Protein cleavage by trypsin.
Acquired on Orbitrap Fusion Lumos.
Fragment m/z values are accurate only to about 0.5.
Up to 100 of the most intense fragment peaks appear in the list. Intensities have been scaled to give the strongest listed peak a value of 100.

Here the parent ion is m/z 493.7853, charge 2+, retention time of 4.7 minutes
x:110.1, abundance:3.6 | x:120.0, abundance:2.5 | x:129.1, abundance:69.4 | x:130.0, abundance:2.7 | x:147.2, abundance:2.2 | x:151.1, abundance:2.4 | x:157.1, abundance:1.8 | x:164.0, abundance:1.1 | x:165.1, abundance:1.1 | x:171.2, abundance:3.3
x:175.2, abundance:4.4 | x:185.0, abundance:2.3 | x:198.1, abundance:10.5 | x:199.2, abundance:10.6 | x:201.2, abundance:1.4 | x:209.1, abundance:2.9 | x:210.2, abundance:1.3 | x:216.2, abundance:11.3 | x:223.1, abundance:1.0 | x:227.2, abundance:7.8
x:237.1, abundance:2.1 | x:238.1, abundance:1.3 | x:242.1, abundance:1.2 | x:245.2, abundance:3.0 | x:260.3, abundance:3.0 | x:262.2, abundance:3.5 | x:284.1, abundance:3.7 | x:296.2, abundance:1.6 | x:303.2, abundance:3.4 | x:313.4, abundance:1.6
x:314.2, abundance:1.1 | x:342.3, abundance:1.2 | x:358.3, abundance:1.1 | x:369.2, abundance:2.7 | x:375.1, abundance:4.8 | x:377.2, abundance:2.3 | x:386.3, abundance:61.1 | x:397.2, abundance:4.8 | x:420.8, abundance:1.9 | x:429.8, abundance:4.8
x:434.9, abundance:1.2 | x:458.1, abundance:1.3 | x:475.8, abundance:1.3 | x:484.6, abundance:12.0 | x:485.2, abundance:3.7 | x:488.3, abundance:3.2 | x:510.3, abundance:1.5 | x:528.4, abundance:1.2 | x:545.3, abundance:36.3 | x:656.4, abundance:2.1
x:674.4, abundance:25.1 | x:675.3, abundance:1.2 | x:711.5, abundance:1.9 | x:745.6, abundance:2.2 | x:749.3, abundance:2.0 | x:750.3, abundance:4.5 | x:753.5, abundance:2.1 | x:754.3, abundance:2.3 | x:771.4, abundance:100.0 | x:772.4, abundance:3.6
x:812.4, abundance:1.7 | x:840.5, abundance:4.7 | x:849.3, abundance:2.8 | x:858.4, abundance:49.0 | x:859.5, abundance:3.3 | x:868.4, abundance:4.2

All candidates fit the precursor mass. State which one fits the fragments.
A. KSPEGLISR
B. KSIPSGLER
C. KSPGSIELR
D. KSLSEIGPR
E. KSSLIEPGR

Answer A: KSPEGLISR. Looking at matched b and y ions, we get 13 for A, 9 for B, 9 for C, 10 for D and 11 for E.

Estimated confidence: 0.99
Ion assignments: 175.2 is y1, 198.1 is b2-H2O, 199.2 is b2-NH3, 216.2 is b2, 262.2 is y2, 375.1 is y3, 386.3 is y7++, 429.8 is y8++, 484.6 is parent-H2O++, 488.3 is y4, 545.3 is y5, 656.4 is y6-H2O, 674.4 is y6, 675.3 is y6 isotope, 753.5 is y7-H2O, 754.3 is y7-NH3, 771.4 is y7, 772.4 is y7 isotope, 840.5 is y8-H2O, 858.4 is y8, 859.5 is y8 isotope